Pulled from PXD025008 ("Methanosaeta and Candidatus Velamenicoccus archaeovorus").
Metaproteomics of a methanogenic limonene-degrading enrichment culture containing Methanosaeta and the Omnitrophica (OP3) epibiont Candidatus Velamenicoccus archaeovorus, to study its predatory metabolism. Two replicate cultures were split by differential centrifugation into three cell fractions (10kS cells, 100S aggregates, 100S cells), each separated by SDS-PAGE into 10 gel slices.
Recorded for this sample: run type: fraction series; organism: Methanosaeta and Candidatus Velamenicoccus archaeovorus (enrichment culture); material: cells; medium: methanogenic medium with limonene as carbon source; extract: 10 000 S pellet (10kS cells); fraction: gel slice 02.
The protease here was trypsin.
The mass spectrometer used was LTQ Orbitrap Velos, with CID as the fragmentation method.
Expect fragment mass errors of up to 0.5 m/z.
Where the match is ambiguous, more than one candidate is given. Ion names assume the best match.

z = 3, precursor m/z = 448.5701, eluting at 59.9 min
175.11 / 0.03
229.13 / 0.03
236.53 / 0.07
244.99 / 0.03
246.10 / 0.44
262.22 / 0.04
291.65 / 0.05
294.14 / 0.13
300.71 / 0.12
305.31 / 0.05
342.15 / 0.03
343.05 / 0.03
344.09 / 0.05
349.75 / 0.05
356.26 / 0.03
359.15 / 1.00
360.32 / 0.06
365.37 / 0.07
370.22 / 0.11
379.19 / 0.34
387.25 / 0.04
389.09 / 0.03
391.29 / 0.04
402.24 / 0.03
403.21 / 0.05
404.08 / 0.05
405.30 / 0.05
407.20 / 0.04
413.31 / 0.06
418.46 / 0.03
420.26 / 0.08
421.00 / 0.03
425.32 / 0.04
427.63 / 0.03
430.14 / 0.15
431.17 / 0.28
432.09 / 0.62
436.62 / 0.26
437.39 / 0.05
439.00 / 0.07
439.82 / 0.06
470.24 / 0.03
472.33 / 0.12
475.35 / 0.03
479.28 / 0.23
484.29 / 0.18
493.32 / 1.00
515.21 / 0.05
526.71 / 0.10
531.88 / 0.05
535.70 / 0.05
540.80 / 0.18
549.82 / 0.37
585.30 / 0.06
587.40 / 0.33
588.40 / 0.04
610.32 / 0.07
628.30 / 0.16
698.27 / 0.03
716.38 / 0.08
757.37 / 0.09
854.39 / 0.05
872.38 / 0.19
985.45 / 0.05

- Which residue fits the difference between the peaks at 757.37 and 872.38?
  A residue mass of 115.03, that of aspartate (D), matches the observed gap of 115.01.

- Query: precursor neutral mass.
  Subtract 1.00728 from the m/z and multiply the result by 3: 1342.688 Da.

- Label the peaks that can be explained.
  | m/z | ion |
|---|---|
| 175.11 | y(1) |
| 246.10 | y(2) |
| 359.15 | y(3) |
| 472.33 | y(4) |
| 587.40 | y(5) |
| 294.14 | y(5)^2 |
| 716.38 | y(6) |
| 515.21 | b(4) |
| 628.30 | b(5) |
| 757.37 | b(6) |
| 379.19 | b(6)^2 |
| 872.38 | b(7) |
| 436.62 | b(7)^2 |
| 985.45 | b(8) |
| 493.32 | b(8)^2 |
| 549.82 | b(9)^2 |
| 585.30 | b(10)^2 |
| 229.13 | y(2)-NH3 |
| 610.32 | b(5)-H2O |
| 370.22 | b(6)-H2O^2 |
| 854.39 | b(7)-H2O |
| 484.29 | b(8)-H2O^2 |
| 540.80 | b(9)-H2O^2 |
| 360.32 | y(3) isotope |
| 588.40 | y(5) isotope |

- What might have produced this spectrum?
  EHFTIEDLIAR (very strong)

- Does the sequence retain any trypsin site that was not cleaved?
  Missed cleavages: none.